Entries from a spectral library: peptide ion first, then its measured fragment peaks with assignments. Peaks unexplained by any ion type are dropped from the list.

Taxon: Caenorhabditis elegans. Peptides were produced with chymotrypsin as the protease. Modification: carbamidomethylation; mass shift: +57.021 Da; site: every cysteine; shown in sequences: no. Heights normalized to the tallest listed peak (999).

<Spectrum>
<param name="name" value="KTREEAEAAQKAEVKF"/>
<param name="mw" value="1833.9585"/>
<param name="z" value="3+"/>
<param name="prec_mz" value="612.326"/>
<Mz>166.087 201.087 228.171 277.155 294.182 329.183 393.251 428.251 593.330 644.337 687.379 712.863 715.375 721.425 762.396 816.423 826.408 827.398 831.474 832.461 844.419 849.484 887.460 897.445 898.436 915.455 920.522 958.497 968.481 986.491 991.560 1086.554 1097.524 1114.551 1242.646 1295.673 1313.684 1414.729 1425.706 1442.727 1513.800 1524.776 1541.795 1669.890</Mz>
<intensity>319 170 216 97 425 96 134 222 170 179 165 93 351 242 84 250 114 111 79 90 926 106 320 121 85 975 118 415 102 882 126 157 92 999 292 520 448 103 261 948 227 184 572 86</intensity>
<ann>"y1" "int(EA)" "int(VK)" "y2-NH3" "y2" "int(KAE)" "y3" "int(KAEV)" "y5" "b5" "a6" "b13-H2O²⁺" "b6" "y6" "b14-H2O²⁺" "a7" "b7-H2O" "b7-NH3" "y7-H2O" "y7-NH3" "b7" "y7" "a8" "b8-H2O" "b8-NH3" "b8" "y8" "a9" "b9-H2O" "b9" "y9" "a10" "b10-NH3" "b10" "b11" "b12-H2O" "b12" "a13" "b13-NH3" "b13" "a14" "b14-NH3" "b14" "b15"</ann>
</Spectrum>
Confidence in the match: near certain, 99%

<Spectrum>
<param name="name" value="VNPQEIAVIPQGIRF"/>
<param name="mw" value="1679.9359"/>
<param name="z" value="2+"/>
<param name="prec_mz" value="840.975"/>
<Mz>143.118 166.087 171.113 198.124 214.119 226.119 243.133 258.109 314.172 355.162 397.282 413.243 468.245 469.205 539.283 568.275 638.353 700.380 717.406 830.490 929.558 1000.596 1113.679 1242.723 1352.772 1353.747 1370.782 1467.829</Mz>
<intensity>42 98 38 96 115 391 50 116 57 632 53 45 160 59 113 74 49 137 999 551 490 986 510 637 50 59 92 139</intensity>
<ann>"int(AV-CO)" "y1" "int(AV)" "int(PQ-CO)" "b2" "int(PQ)" "int(EI)" "int(QE)" "int(EIA)" "int(PQE)" "int(IAVI)" "int(EIAV)" "int(PQEI)" "int(NPQE)" "int(PQEIA)" "b5" "int(PQEIAV)" "y6-NH3" "y6" "y7" "y8" "y9" "y10" "y11" "y12-H2O" "y12-NH3" "y12" "y13"</ann>
</Spectrum>
Confidence in the match: near certain, 99%

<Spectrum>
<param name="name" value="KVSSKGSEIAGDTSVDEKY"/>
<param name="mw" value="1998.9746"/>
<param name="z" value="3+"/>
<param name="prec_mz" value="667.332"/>
<Mz>244.093 274.103 310.177 357.178 373.172 393.212 431.178 439.220 554.248 653.318 740.352 803.429 841.396 956.430 987.547 1013.448 1084.483 1159.602</Mz>
<intensity>758 386 999 301 232 257 331 583 595 380 460 953 572 350 441 920 983 243</intensity>
<ann>"int(AGD)" "int(GSE)" "y2" "int(IAGD)" "int(DEK)" "b8-H2O²⁺" "int(SVDE)" "y3" "y4" "y5" "y6" "b8" "y7" "y8" "b10" "y9" "y10" "b12"</ann>
</Spectrum>
Confidence in the match: near certain, 99%

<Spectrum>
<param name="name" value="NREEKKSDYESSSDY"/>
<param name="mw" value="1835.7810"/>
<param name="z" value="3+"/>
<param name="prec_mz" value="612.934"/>
<Mz>157.061 175.071 182.081 203.066 279.099 293.114 297.108 494.248 529.238 575.778 631.794 657.334 727.337 761.844 785.426 854.447 872.452 987.486 1279.595 1348.615 1366.630 1435.652 1540.684 1637.719 1655.717</Mz>
<intensity>151 96 999 109 127 152 461 123 300 199 122 176 223 172 218 101 103 197 363 212 302 129 138 124 599</intensity>
<ann>"int(SS-H2O)" "int(SS)" "y1" "int(SD)" "y2-H2O" "int(YE)" "y2" "b8²⁺" "b4" "b9²⁺" "b10-NH3²⁺" "b5" "b12²⁺" "b13-H2O²⁺" "b6" "b7-H2O" "b7" "b8" "b10" "b11-H2O" "b11" "b12-H2O" "b13" "b14-H2O" "b14"</ann>
</Spectrum>
Confidence in the match: near certain, 99%

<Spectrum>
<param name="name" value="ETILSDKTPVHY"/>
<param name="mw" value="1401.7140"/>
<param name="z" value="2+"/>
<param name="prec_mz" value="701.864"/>
<Mz>136.076 203.103 213.087 231.098 298.176 301.129 319.141 326.172 344.182 515.262 616.309 744.408 946.463 1059.548 1084.594</Mz>
<intensity>216 148 633 446 137 160 999 790 174 607 243 155 603 321 198</intensity>
<ann>"immonium Y" "a2" "b2-H2O" "b2" "int(TPV)" "y2-H2O" "y2" "b3-H2O" "b3" "y4" "y5" "y6" "y8" "y9" "b10"</ann>
</Spectrum>
Confidence in the match: near certain, 99%